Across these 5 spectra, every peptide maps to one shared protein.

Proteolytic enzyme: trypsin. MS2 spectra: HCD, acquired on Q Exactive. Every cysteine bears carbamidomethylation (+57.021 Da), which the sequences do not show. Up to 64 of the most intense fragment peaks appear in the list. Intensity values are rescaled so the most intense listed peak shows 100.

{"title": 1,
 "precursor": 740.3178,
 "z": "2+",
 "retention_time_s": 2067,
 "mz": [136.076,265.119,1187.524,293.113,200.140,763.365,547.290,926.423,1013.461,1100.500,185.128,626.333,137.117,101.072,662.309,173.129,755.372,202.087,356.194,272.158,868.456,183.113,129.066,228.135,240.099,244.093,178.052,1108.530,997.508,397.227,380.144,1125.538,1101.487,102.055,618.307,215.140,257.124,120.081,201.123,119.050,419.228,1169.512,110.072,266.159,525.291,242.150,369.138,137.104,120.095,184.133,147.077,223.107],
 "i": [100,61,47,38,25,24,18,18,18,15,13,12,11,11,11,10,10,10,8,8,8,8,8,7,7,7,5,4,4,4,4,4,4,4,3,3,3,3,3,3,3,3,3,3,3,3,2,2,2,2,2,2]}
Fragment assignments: y1 at 185.128, y2 at 272.158, y3 at 419.228, y4 at 547.290, y5 at 662.309, y6 at 763.365, y7 at 926.423, y8 at 1013.461, y9 at 1100.500, y10 at 1187.524, b2 at 293.113, b3 at 380.144, y10-H2O at 1169.512, a2 at 265.119, DQ internal at 244.093, immonium Q at 101.072, immonium E at 102.055, immonium F at 120.081, immonium Y at 136.076
Possible peptides:
1. YESSSYTDQFSR[Label:13C(6)15N(4)], almost certain, 99%

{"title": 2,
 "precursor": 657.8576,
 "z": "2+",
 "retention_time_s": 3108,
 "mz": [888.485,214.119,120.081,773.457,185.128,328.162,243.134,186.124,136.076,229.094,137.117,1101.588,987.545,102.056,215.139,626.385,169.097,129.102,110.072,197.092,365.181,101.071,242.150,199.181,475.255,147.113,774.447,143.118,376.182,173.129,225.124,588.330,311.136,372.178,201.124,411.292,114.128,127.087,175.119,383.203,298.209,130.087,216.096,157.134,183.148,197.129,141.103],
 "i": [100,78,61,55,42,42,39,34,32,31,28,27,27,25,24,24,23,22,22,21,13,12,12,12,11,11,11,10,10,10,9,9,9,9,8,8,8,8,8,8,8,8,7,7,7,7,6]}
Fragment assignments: y1 at 185.128, y2 at 298.209, y3 at 411.292, y5 at 626.385, y6 at 773.457, y7 at 888.485, y8 at 987.545, y9 at 1101.588, b2 at 214.119, b3 at 328.162, b2-NH3 at 197.092, b3-NH3 at 311.136, a2 at 186.124, TN internal at 216.096, NN internal at 229.094, immonium F at 120.081
Possible peptides:
1. VNNVDFTNIIR[Label:13C(6)15N(4)], almost certain, 99%

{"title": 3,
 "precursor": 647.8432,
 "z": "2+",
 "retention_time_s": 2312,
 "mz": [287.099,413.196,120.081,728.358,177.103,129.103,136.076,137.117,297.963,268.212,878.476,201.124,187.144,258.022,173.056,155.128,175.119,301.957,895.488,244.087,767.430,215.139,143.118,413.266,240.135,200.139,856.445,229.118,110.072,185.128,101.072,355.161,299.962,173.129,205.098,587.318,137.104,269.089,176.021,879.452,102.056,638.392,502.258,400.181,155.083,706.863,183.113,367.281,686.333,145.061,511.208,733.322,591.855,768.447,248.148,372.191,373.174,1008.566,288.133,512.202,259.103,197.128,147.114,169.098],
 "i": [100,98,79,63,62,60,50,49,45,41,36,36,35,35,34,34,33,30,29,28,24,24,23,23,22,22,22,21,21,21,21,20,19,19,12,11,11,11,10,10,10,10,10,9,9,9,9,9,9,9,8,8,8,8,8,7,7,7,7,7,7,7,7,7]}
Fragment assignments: y1 at 155.128, y2 at 268.212, y3 at 367.281, y6 at 638.392, y7 at 767.430, y8 at 895.488, y9 at 1008.566, b2 at 173.056, b3 at 287.099, b4 at 400.181, y1-H2O at 137.117, y8-NH3 at 878.476, b3-H2O at 269.089, b5-NH3 at 511.208, a2 at 145.061, a3 at 259.103, immonium Q at 101.072, immonium E at 102.056
Possible peptides:
1. DGNIQEGDVVLK[Label:13C(6)15N(2)], almost certain, 99%

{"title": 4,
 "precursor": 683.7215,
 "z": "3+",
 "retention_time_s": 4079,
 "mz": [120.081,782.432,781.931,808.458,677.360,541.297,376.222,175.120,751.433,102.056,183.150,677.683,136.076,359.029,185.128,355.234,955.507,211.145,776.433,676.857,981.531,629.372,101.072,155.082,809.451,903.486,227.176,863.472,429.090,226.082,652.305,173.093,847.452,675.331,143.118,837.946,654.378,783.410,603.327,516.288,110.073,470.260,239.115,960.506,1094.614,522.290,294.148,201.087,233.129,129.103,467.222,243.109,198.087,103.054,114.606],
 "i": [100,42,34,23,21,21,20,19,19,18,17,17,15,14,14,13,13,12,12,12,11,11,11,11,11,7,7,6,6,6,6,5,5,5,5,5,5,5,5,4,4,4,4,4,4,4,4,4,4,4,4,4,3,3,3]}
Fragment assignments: y1 at 185.128, y3 at 355.234, y4 at 470.260, y5 at 541.297, y6 at 654.378, y7 at 751.433, y7(2+) at 376.222, y8 at 808.458, y9 at 955.507, b2 at 201.087, b9 at 981.531, b10 at 1094.614, b8-NH3 at 863.472, b15-NH3(2+) at 781.931, a1 at 102.056, a2 at 173.093, GP internal at 155.082, PI-CO internal at 183.150, PI internal at 211.145, immonium F at 120.081, b15-NH3(2+) 13C at 782.432
Possible peptides:
1. EAGFLR[Label:13C(6)15N(4)]PVTIFGPIADVAR[Label:13C(6)15N(4)], almost certain, 99%

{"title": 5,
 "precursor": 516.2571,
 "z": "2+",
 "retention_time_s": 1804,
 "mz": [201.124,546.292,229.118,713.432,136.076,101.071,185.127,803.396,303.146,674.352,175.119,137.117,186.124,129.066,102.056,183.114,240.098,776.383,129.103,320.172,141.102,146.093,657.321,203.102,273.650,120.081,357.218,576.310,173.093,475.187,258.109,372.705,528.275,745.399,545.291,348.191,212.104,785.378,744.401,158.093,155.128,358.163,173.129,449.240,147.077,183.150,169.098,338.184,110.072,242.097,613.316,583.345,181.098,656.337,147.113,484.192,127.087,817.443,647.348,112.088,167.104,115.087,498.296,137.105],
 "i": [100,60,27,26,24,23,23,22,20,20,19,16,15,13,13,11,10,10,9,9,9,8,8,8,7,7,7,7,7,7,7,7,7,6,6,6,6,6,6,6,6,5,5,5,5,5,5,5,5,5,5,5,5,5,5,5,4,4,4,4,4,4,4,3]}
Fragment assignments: y1 at 185.127, y2 at 348.191, y3 at 449.240, y4 at 546.292, y4(2+) at 273.650, y5 at 674.352, y6 at 803.396, b2 at 229.118, b3 at 358.163, y4-H2O at 528.275, y5-H2O at 656.337, y5-NH3 at 657.321, y6-H2O at 785.378, a2 at 201.124, EQ-H2O internal at 240.098, EQ internal at 258.109, immonium Q at 101.071, immonium E at 102.056, immonium Y at 136.076
Possible peptides:
1. DLEQPTYR[Label:13C(6)15N(4)], almost certain, 99%

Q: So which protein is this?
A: Tight junction protein 1 (TJP1, Q07157, Homo sapiens).